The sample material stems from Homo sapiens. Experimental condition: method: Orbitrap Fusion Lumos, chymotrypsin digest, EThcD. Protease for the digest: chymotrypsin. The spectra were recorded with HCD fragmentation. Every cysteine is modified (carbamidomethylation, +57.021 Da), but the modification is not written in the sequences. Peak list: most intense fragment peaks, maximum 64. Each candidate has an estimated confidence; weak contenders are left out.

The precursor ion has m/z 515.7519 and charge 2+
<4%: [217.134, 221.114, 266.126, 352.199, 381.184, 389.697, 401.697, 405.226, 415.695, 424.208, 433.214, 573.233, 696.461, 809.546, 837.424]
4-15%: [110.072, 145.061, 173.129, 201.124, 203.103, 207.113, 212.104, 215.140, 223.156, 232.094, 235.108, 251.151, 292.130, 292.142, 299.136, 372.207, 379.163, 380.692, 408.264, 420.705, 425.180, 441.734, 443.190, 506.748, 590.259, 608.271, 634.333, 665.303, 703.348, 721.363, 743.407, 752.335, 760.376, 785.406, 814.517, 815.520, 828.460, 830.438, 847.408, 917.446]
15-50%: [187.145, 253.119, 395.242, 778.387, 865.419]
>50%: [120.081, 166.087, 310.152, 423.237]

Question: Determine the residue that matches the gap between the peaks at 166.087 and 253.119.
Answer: Peak-to-peak difference 87.032; matches serine (S), residue mass 87.032.

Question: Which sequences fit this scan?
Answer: {"ATHIPNSGSF": "confident, 99%"}

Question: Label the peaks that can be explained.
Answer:
  110.072 Imm-H
  120.081 Imm-F
  145.061 internal SG
  166.087 y(1)+
  212.104 internal PN
  223.156 internal HI-CO
  232.094 internal SGS
  235.108 y(2)-H2O+
  251.151 internal HI
  253.119 y(2)+
  292.130 y(3)-H2O+
  292.142 b(3)-H2O+
  299.136 internal PNS
  310.152 b(3)+
  352.199 internal THI
  379.163 y(4)-H2O+
  380.692 b(8)-H2O++
  381.184 b(8)-NH3++
  389.697 b(8)++
  395.242 a(4)+
  405.226 b(4)-H2O+
  420.705 y(8)-H2O++
  423.237 b(4)+
  424.208 b(9)-H2O++
  433.214 b(9)++
  443.190 internal PNSGS
  506.748 precursor-H2O++
  590.259 y(6)-H2O+
  608.271 y(6)+
  634.333 b(6)+
  703.348 b(7)-H2O+
  721.363 b(7)+
  760.376 b(8)-H2O+
  778.387 b(8)+
  837.424 a(9)+
  847.408 b(9)-H2O+
  865.419 b(9)+

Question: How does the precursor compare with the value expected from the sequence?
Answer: With a calculated m/z of 515.7513, the error comes to +1.2 ppm.

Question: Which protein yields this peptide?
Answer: Sushi domain-containing protein 2 (SUSD2, Q9UGT4), residues 221 to 230.